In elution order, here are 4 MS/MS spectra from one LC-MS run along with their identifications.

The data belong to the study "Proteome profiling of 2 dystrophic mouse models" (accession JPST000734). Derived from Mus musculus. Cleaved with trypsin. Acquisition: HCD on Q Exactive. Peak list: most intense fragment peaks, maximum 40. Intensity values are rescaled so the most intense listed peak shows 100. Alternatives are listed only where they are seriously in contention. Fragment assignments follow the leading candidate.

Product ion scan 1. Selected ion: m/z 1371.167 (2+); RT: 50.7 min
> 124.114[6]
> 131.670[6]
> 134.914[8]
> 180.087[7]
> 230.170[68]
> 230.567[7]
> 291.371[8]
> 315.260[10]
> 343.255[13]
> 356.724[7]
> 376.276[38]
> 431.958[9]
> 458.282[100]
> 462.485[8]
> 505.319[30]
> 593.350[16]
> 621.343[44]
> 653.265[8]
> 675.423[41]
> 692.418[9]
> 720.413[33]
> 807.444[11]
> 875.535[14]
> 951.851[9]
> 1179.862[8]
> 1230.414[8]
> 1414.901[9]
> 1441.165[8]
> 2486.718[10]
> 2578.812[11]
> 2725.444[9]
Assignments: 376.276 -> y1, 505.319 -> y2, 675.423 -> y4, 875.535 -> y6, 343.255 -> b1, 458.282 -> b2, 621.343 -> b3, 720.413 -> b4, 807.444 -> b5, 315.260 -> a1, 593.350 -> a3, 692.418 -> a4, 230.170 -> tag ion
Shortlist:
* [TMT6plex]-LDYVSM[Oxidation]M[Oxidation]C[Carbamidomethyl]NEQAYSIAVEK[TMT6plex] | 99%

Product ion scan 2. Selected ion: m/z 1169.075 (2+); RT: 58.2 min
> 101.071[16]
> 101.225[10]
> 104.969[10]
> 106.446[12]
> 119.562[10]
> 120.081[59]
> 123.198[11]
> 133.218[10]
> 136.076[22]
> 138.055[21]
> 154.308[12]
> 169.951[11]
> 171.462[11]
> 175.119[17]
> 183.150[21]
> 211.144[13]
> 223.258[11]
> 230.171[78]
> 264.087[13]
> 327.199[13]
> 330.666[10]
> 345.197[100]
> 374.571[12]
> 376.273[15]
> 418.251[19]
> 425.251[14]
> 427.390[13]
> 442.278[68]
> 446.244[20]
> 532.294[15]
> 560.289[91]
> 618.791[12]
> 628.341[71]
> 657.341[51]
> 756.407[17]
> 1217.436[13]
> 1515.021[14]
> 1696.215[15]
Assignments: 175.119 -> y1, 442.278 -> y4, 628.341 -> y6, 345.197 -> b1, 446.244 -> b2, 560.289 -> b3, 657.341 -> b4, 756.407 -> b5, 425.251 -> y4-NH3, 418.251 -> a2, 532.294 -> a3, 183.150 -> internal PL-CO, 211.144 -> internal PL, 120.081 -> F immonium, 230.171 -> tag ion
Shortlist:
* [TMT6plex]-DTNPVVFFDVC[Carbamidomethyl]ADGEPLGR | 90%

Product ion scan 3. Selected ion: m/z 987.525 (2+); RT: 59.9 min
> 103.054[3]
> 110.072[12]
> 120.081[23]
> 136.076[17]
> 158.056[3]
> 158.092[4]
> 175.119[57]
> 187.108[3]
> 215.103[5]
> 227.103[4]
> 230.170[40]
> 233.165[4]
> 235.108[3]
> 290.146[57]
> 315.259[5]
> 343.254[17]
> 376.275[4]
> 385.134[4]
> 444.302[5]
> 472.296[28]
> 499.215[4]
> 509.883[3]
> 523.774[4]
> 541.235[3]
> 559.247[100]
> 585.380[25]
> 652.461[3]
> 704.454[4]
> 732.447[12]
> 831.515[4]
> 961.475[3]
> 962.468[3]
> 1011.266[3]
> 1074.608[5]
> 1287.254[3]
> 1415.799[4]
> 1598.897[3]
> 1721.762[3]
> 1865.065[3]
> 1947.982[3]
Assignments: 175.119 -> y1, 290.146 -> y2, 559.247 -> y5, 343.254 -> b1, 472.296 -> b2, 585.380 -> b3, 732.447 -> b4, 831.515 -> b5, 1074.608 -> b8, 1415.799 -> b11, 158.092 -> y1-NH3, 541.235 -> y5-H2O, 315.259 -> a1, 444.302 -> a2, 704.454 -> a4, 385.134 -> internal DPGD, 120.081 -> F immonium, 230.170 -> tag ion
Shortlist:
* [TMT6plex]-IELFVGGELIDPGDDR | 99%

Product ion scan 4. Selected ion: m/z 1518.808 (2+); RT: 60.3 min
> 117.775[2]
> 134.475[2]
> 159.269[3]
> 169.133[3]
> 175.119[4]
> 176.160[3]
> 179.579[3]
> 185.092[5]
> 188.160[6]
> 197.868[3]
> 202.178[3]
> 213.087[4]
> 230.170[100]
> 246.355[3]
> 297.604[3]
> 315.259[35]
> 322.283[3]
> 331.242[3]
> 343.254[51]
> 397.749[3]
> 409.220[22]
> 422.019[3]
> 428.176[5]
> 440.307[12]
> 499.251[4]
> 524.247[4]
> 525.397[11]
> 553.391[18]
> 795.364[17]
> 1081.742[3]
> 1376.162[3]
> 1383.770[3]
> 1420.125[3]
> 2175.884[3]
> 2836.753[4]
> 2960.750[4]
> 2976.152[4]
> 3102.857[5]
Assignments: 175.119 -> y1, 409.220 -> y3, 524.247 -> y4, 795.364 -> y7, 343.254 -> b1, 440.307 -> b2, 553.391 -> b3, 315.259 -> a1, 525.397 -> a3, 185.092 -> internal PD-CO, 213.087 -> internal PD, 428.176 -> internal PDSQ, 230.170 -> tag ion
Shortlist:
* [TMT6plex]-LPIPDSQVLTINPALPVEDAAEDYAR | 90%